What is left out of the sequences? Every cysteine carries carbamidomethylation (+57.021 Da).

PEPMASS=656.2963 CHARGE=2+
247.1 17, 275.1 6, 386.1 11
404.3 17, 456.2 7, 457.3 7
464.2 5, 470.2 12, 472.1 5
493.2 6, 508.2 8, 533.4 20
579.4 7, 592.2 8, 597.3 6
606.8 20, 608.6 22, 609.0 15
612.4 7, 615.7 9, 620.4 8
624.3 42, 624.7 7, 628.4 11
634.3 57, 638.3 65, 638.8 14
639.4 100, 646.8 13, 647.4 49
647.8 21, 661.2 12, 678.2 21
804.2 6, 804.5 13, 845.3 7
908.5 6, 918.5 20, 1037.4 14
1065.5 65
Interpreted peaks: 275.1 -> y(2) +QK, 404.3 -> y(3) +E, 634.3 -> y(5) +TE, 804.5 -> y(7) +GI, 918.5 -> y(8) +N, 1065.5 -> y(9) +M[+15.9949], 606.8 -> y(10)^2 +M[+15.9949], 247.1 -> b(2) +VM[+15.9949], 508.2 -> b(4) +M[+15.9949]N, 678.2 -> b(6) +GI, 908.5 -> b(8) +TE, 1037.4 -> b(9) +E, 386.1 -> y(3)-H2O, 661.2 -> b(6)-NH3, 533.4 -> y(4) or y(9)^2, 647.4 -> precursor-H2O^2
Candidates:
1) VM[+15.9949]M[+15.9949]NGITEEQK, probability 99%
Modified residues: oxidation on M2 and oxidation on M3
Chemical formula: C52H90N14O21S2
Error: -5.0 ppm
Share of listed intensity explained: 46%
Cleavages seen: 7 of 10
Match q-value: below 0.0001
Protein match: Small ribosomal subunit protein uS2 (AB1Y20_013968, A0AB34IFM7)
Protein positions: 2-12
Species: Prymnesium parvum
Residues whose order the peaks leave open: G5-I6, T7-E8, Q10-K11

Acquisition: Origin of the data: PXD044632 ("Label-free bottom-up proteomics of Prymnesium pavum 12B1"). The sample derives from Prymnesium parvum. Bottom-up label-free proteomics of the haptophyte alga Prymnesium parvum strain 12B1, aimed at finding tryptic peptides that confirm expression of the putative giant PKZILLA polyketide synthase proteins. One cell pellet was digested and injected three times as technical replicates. Experimental condition: strain: 12B1; material: lyophilized cell pellet; extract: tryptic peptides (urea/SDS lysate). Enzyme: trypsin. Instrument: Orbitrap Fusion; fragmentation: CID. The fragment scans are low resolution (about ±0.5 m/z).